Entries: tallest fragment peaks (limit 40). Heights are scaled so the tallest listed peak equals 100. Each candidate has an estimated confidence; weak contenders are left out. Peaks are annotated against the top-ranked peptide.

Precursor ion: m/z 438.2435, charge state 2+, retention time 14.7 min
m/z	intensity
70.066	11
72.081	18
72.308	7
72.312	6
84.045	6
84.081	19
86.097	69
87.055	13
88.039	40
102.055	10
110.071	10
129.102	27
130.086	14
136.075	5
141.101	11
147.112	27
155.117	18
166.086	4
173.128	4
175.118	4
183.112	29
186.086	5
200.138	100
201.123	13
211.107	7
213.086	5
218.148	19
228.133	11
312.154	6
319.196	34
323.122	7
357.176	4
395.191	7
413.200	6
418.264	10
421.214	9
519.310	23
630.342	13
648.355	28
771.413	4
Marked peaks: 147.112 -> y1, 218.148 -> y2, 319.196 -> y3, 418.264 -> y4, 519.310 -> y5, 648.355 -> y6, 228.133 -> b2, 357.176 -> b3, 129.102 -> y1-H2O, 130.086 -> y1-NH3, 201.123 -> y2-NH3, 630.342 -> y6-H2O, 211.107 -> b2-NH3, 87.055 -> a1, 200.138 -> a2, 72.081 -> Imm-V, 84.045 -> Imm-E-H2O, 84.081 -> Imm-K-NH3, 86.097 -> Imm-L/I, 102.055 -> Imm-E
Candidates: {"NLETVTAK": "99%"}
Mods: none
Calculated monoisotopic mass: 874.4760 Da
Precursor error: -4.1 ppm
Matched intensity: 70%
Bonds covered: 6 of 7
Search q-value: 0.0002
Organism: Nitrospira moscoviensis
Neutral mass: 874.472 Da

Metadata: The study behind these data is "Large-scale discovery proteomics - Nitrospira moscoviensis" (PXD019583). The sample was taken from Nitrospira moscoviensis. The sample: run type: fraction series; strain: M-1; genome: NZ_CP011801.1; material: cells; medium: NOB mineral salts medium with nitrite; setting: membrane bioreactor, steady state; extract: soluble protein fraction, high pH reversed-phase fractionated; fraction: high pH fraction 2. Digestion of the proteins employed trypsin. Instrument of acquisition: Q Exactive.